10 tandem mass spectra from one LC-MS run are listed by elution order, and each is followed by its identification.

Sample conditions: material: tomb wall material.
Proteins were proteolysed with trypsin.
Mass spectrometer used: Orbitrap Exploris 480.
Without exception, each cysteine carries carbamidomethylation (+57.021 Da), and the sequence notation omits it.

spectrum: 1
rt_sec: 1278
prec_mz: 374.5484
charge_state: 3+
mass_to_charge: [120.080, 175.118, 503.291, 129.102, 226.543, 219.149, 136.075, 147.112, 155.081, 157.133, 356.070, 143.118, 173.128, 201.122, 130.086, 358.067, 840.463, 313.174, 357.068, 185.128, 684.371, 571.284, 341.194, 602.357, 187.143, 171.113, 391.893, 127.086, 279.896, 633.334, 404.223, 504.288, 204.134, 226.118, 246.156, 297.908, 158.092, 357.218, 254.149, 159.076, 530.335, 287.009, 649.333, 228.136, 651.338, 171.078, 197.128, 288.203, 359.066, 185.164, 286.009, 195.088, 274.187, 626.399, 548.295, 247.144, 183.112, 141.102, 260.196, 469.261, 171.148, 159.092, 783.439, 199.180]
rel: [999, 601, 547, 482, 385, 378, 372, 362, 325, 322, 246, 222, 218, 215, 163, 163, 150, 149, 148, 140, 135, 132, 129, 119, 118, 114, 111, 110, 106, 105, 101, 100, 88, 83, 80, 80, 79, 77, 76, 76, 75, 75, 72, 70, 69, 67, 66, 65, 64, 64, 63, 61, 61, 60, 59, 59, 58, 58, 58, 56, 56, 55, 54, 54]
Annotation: 129.102 (y1-H2O) | 130.086 (y1-NH3) | 147.112 (y1) | 157.133 (a2) | 185.128 (b2) | 204.134 (y2) | 313.174 (y9+++) | 341.194 (y3) | 469.261 (y9++) | 571.284 (y5) | 684.371 (y6) | 783.439 (y7) | 840.463 (y8)
Top hit: IAPGVLTEHGK - 0.99

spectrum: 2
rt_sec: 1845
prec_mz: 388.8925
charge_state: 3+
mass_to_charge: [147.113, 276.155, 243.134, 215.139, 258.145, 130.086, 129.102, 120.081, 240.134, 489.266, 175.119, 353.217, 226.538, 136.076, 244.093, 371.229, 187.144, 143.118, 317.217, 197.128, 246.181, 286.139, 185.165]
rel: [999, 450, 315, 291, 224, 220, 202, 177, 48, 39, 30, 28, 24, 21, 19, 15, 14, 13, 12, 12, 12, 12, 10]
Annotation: 120.081 (imm(F)) | 129.102 (y1-H2O) | 130.086 (y1-NH3) | 147.113 (y1) | 187.144 (LT-CO internal) | 197.128 (LT-H2O internal) | 215.139 (LT internal) | 244.093 (GDA internal) | 246.181 (y2) | 286.139 (DAV internal) | 317.217 (y3) | 489.266 (y5)
Top hit: KVLTSFGDAVK - 0.85

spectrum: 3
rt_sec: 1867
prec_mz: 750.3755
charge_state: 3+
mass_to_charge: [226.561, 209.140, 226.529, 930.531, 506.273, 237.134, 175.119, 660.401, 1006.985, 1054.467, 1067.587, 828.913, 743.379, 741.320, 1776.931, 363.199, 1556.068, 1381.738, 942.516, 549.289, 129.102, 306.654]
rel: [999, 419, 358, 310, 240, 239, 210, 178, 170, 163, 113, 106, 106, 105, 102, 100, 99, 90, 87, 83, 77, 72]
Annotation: 175.119 (y1) | 209.140 (a2) | 237.134 (b2) | 363.199 (y3) | 660.401 (y6) | 930.531 (y9) | 1006.985 (y18++) | 1054.467 (b9) | 1067.587 (y10) | 1381.738 (y13)
Top hit: HVETQCLADQHGNVVVVSTR - 0.90

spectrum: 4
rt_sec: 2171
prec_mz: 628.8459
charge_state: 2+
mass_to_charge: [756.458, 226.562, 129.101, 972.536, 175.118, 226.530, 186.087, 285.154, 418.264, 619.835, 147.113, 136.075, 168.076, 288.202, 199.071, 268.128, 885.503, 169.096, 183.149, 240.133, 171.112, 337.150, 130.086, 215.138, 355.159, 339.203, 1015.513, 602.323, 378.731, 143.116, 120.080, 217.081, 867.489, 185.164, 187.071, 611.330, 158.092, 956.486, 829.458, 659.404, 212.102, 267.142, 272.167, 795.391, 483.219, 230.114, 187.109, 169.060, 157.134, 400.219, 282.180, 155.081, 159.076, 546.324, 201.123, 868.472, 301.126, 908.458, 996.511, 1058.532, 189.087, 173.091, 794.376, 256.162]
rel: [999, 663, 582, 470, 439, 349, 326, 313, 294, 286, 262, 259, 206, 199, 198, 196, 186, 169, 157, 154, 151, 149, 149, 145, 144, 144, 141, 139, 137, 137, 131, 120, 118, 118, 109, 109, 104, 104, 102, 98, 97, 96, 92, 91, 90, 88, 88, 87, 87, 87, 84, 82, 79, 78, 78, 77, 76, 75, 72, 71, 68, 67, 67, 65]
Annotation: 129.101 (y1-H2O) | 130.086 (y1-NH3) | 143.116 (GI-CO internal) | 147.113 (y1) | 158.092 (a2) | 159.076 (TG internal) | 168.076 (b2-H2O) | 169.060 (b2-NH3) | 169.096 (VS-H2O internal) | 171.112 (GI internal) | 186.087 (b2) | 187.109 (VS internal) | 189.087 (SE-CO internal) | 199.071 (SE-H2O internal) | 212.102 (QT-H2O internal) | 217.081 (SE internal) | 230.114 (QT internal) | 267.142 (b3-H2O) | 268.128 (b3-NH3) | 285.154 (b3) | 339.203 (PLQ internal) | 355.159 (b4-NH3) | 378.731 (y7++) | 400.219 (LQTG internal) | 418.264 (y4) | 483.219 (b5-H2O) | 546.324 (y5) | 619.835 (precursor-H2O++) | 659.404 (y6) | 756.458 (y7) | 867.489 (y8-H2O) | 868.472 (y8-NH3) | 885.503 (y8) | 972.536 (y9)
Top hit: QGVSEPLQTGIK - 0.99

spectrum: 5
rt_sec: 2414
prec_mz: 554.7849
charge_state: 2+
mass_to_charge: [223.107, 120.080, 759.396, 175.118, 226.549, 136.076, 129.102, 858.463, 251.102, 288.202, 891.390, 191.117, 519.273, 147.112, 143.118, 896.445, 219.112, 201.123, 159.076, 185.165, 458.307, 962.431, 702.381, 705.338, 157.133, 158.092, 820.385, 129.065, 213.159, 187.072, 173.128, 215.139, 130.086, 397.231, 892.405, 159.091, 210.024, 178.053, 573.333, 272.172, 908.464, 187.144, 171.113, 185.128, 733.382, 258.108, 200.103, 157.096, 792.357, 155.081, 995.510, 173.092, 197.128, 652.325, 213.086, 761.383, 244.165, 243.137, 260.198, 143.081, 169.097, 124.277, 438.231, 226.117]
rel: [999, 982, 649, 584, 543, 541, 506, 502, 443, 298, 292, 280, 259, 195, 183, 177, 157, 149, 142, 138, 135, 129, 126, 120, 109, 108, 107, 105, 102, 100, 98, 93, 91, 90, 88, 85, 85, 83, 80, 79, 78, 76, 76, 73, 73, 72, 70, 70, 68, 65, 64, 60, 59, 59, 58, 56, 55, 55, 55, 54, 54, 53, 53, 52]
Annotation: 136.076 (imm(Y)) | 158.092 (y1-NH3) | 175.118 (y1) | 223.107 (a2) | 251.102 (b2) | 288.202 (y2) | 458.307 (y4) | 573.333 (y5) | 702.381 (y6) | 759.396 (y7) | 858.463 (y8)
Top hit: SYVGEDVAIR - 0.99

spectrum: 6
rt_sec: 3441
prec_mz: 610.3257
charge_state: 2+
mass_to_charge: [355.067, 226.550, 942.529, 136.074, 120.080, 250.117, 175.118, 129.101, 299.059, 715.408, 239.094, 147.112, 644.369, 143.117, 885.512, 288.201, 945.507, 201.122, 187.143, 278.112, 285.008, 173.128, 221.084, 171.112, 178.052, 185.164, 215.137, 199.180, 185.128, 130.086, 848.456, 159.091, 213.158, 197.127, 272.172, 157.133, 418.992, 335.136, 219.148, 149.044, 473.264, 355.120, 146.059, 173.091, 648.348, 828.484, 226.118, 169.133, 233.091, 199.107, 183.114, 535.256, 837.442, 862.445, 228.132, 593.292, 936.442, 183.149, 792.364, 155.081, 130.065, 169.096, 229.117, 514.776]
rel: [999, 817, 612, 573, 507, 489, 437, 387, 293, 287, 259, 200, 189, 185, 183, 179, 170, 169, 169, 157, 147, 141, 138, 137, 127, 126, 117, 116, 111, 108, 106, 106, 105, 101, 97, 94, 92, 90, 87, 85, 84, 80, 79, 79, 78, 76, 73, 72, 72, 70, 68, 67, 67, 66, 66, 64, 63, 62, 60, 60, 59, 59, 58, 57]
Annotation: 136.074 (imm(Y)) | 175.118 (y1) | 228.132 (GGL internal) | 250.117 (a2) | 278.112 (b2) | 288.201 (y2) | 335.136 (b3) | 644.369 (y6) | 715.408 (y7) | 828.484 (y8) | 885.512 (y9) | 942.529 (y10)
Top hit: NYGGLAGGIEIR - 0.99

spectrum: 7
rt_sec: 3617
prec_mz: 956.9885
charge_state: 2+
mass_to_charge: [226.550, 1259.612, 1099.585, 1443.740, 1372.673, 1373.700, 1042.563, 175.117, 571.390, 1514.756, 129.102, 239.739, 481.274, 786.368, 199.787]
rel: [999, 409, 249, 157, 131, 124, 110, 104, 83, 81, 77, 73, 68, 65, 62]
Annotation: 175.117 (y1) | 571.390 (y5) | 1042.563 (y11) | 1099.585 (y12) | 1259.612 (y13) | 1372.673 (y14) | 1443.740 (y15) | 1514.756 (y16)
Top hit: GGGVGAAALCGGGGQGDALIVR - 0.90

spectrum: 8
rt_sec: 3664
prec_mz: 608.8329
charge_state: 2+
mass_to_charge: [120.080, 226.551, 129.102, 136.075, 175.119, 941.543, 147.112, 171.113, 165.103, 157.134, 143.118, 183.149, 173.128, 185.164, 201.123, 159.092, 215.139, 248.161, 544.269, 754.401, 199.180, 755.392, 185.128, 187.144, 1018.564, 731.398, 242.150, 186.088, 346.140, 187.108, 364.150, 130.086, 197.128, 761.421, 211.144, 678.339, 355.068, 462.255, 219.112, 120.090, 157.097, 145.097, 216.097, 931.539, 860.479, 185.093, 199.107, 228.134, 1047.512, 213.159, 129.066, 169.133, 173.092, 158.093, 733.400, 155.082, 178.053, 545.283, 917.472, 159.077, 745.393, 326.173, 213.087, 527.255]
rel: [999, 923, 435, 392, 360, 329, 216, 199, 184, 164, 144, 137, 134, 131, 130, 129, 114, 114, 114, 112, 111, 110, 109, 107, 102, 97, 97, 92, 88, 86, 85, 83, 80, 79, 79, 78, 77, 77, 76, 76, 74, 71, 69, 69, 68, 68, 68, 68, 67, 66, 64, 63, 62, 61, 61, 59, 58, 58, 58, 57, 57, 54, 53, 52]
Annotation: 129.102 (y1-H2O) | 130.086 (y1-NH3) | 147.112 (y1) | 159.092 (imm(W)) | 171.113 (a2) | 199.107 (b2) | 248.161 (y2) | 462.255 (y4) | 761.421 (y6) | 860.479 (y7) | 931.539 (y8) | 1018.564 (y9)
Top hit: TPSAVWIVDTK - 0.90

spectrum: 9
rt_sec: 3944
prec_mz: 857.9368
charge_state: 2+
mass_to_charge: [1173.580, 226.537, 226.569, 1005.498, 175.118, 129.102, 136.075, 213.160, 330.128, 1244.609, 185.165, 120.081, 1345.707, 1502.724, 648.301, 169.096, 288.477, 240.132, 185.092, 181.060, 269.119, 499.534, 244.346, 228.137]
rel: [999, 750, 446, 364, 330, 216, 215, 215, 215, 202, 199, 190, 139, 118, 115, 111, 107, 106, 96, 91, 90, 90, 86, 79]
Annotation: 120.081 (imm(F)) | 169.096 (AP internal) | 175.118 (y1) | 185.165 (a2) | 213.160 (b2) | 240.132 (APA internal) | 330.128 (EEA internal) | 648.301 (y5) | 1005.498 (y8) | 1173.580 (y10) | 1244.609 (y11) | 1502.724 (y13)
Top hit: LVEEAPAPFLTDEQR - 0.90

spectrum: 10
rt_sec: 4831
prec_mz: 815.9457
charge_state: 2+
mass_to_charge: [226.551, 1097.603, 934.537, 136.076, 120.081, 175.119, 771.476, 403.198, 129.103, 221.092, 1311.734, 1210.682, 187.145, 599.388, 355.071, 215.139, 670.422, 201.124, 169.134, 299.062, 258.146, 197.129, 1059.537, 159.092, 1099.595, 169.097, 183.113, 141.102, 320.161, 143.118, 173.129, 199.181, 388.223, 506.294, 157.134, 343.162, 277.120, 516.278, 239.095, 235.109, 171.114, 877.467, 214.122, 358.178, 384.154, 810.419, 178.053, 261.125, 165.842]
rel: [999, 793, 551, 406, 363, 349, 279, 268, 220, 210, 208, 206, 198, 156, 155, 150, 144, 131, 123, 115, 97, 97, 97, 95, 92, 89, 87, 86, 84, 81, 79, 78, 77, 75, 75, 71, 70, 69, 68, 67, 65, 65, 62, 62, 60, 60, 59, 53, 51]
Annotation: 136.076 (imm(Y)) | 141.102 (AP-CO internal) | 169.097 (AP internal) | 173.129 (VT-CO internal) | 175.119 (y1) | 183.113 (VT-H2O internal) | 187.145 (TI-CO internal) | 197.129 (TI-H2O internal) | 201.124 (VT internal) | 215.139 (TI internal) | 221.092 (b2) | 258.146 (GVT internal) | 320.161 (b3) | 403.198 (b4-H2O) | 516.278 (b5-H2O) | 599.388 (y5) | 670.422 (y6) | 771.476 (y7) | 934.537 (y8) | 1097.603 (y9) | 1210.682 (y10) | 1311.734 (y11)
Top hit: YGVTIYYTAPTLIR - 0.99